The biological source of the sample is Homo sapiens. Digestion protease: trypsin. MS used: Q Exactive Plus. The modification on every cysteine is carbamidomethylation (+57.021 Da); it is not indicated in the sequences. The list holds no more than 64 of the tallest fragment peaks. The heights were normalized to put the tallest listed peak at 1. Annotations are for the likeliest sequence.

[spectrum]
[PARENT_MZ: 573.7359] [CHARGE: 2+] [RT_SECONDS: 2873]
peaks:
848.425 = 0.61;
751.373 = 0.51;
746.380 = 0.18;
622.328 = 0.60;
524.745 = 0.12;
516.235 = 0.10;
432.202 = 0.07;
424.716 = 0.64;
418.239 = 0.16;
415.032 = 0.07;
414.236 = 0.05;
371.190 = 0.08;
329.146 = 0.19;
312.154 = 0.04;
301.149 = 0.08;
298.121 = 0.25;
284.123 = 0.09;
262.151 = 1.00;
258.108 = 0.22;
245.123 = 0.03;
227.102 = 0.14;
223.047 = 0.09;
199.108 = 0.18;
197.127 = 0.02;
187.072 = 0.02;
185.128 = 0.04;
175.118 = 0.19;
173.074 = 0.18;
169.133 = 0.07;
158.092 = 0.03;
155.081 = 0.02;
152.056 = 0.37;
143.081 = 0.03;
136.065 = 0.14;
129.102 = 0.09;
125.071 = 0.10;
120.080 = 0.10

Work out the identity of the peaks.
y1 +R at 175.12; y2 +S at 262.15; y4 +GV at 418.24; y6 +GF at 622.33; y7 +E at 751.37; y8 +P at 848.43; y8++ at 424.72; y1-NH3 at 158.09; y2-NH3 at 245.12; b3-H3PO4 at 298.12; precursor-H3PO4++ at 524.75; EG internal at 187.07; PE-CO internal at 199.11; PE internal at 227.10; PEG internal at 284.12; imm. F at 120.08

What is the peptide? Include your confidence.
{"S(ph)MPEGFGVSR": 0.99}